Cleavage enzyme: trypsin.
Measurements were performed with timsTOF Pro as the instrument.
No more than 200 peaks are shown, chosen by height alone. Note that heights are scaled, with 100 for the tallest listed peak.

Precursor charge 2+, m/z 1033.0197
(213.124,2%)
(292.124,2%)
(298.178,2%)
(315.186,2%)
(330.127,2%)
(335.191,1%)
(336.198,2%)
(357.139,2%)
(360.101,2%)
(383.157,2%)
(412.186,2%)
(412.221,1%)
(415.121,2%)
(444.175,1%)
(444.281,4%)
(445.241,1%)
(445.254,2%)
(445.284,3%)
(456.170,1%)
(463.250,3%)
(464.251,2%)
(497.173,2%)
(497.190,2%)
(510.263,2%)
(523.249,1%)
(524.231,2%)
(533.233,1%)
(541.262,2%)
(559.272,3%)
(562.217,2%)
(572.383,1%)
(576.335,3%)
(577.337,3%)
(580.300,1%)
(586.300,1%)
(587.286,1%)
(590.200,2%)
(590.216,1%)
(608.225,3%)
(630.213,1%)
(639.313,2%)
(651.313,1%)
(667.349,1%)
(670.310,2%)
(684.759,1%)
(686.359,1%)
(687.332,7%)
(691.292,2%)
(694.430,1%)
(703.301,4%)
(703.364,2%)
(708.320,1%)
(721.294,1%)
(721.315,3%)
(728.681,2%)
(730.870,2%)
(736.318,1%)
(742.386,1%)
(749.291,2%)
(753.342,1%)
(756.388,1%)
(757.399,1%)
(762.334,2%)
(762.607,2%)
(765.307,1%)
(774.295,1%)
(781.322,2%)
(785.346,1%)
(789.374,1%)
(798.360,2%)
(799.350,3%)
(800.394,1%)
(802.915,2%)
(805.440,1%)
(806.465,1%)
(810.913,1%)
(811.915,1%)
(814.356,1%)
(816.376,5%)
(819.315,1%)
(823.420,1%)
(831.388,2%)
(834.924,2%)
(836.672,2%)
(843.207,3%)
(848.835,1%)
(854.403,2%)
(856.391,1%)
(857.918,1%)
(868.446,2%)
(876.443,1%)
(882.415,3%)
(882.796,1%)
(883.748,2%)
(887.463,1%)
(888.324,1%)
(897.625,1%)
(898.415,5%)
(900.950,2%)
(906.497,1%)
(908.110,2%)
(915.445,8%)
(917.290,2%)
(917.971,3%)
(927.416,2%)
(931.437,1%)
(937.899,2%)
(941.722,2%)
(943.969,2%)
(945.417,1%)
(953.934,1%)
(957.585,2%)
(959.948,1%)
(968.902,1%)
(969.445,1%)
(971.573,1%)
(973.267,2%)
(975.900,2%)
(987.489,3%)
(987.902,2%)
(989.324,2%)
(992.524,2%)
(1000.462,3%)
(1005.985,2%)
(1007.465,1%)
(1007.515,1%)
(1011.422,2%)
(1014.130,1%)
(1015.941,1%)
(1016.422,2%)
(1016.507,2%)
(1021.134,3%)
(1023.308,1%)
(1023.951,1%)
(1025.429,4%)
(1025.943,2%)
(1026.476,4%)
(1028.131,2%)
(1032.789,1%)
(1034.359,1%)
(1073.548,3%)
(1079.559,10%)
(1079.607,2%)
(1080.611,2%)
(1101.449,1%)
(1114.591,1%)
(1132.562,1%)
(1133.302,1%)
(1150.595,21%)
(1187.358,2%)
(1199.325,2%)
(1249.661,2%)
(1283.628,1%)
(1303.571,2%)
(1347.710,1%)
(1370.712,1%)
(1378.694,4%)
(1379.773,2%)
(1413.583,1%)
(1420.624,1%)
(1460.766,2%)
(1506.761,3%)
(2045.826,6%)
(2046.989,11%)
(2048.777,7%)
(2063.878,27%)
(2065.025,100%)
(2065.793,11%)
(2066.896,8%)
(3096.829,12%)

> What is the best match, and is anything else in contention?
TETLNQEVASSTEVLQTSK
How sure: 99%
Other candidates: none close

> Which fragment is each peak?
* 335.191 = y3
* 445.241 = y4-H2O
* 463.250 = y4
* 541.262 = b5-H2O
* 559.272 = b5
* 576.335 = y5
* 670.310 = b6-NH3
* 687.332 = b6
* 798.360 = b7-H2O
* 799.350 = b7-NH3
* 810.913 = y15^2
* 816.376 = b7
* 898.415 = b8-NH3
* 915.445 = b8
* 917.971 = y17^2
* 969.445 = b9-NH3
* 992.524 = y9
* 1079.559 = y10
* 1150.595 = y11
* 1249.661 = y12
* 1378.694 = y13
* 1506.761 = y14
* 2065.025 = parent

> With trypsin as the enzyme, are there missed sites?
None present.

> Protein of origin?
IF rod domain-containing protein (GSONMT00075415001, A0A060WGP3, Oncorhynchus mykiss), residues 321 to 339; it is shared, with other genes numbering 5.

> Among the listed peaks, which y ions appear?
y3, y4, y5, y9, y10, y11, y12, y13, y14, y15 and y17.

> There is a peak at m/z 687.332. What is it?
The identity of the m/z 687.332 peak is b6: the first 6 residues (TETLNQ), charge 1+.